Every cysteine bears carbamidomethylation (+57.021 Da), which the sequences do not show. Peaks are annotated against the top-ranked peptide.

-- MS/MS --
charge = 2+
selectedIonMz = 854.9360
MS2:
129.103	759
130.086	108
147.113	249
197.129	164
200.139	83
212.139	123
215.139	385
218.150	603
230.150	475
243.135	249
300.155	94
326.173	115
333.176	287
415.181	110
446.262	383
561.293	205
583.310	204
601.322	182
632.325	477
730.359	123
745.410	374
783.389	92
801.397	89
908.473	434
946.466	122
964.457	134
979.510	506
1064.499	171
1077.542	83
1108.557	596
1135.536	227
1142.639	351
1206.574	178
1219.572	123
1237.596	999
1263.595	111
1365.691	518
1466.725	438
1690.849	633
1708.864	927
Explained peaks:
m/z 147.113: y1 +K
m/z 218.150: y2 +A
m/z 333.176: y3 +D
m/z 446.262: y4 +L
m/z 561.293: y5 +D
m/z 632.325: y6 +A
m/z 745.410: y7 +I
m/z 908.473: y8 +Y
m/z 979.510: y9 +A
m/z 1108.557: y10 +E
m/z 1237.596: y11 +E
m/z 1365.691: y12 +K
m/z 1466.725: y13 +T
m/z 243.135: b2 +EL
m/z 601.322: b5 +TKE
m/z 730.359: b6 +E
m/z 801.397: b7 +A
m/z 964.457: b8 +Y
m/z 1077.542: b9 +I
m/z 1263.595: b11 +AD
m/z 129.103: y1-H2O
m/z 130.086: y1-NH3
m/z 200.139: y2-H2O
m/z 1219.572: y11-H2O
m/z 326.173: b3-H2O
m/z 583.310: b5-H2O
m/z 783.389: b7-H2O
m/z 946.466: b8-H2O
m/z 215.139: a2
m/z 1708.864: precursor
m/z 212.139: int TK-H2O
m/z 230.150: int TK
m/z 300.155: int IAD
m/z 415.181: int ADLD
Candidate: ELTKEEAYIADLDAK (firm, 99%)
Modifications: none; Formula: C75H121N17O28; Theoretical neutral mass: 1707.8567 Da; Precursor mass error: +0.4 ppm; Share of listed intensity explained: 86%; Bonds covered: 13 of 14; Observed mass: 1707.857 Da

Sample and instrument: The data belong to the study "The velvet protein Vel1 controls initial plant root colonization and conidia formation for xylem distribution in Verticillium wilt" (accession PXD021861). Derived from Verticillium dahliae JR2. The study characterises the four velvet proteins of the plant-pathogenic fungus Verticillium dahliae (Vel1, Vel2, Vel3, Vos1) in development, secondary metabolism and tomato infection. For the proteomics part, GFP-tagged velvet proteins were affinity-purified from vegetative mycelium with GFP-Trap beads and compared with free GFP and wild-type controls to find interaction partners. Sample conditions: strain: JR2; material: mycelium; medium: potato dextrose medium; time: 72 h growth; extract: GFP-Trap affinity pull-down. Cleavage enzyme: trypsin. Mass spectrometer: Q Exactive HF. The software merged each recognised isotope cluster into one peak at charge 1.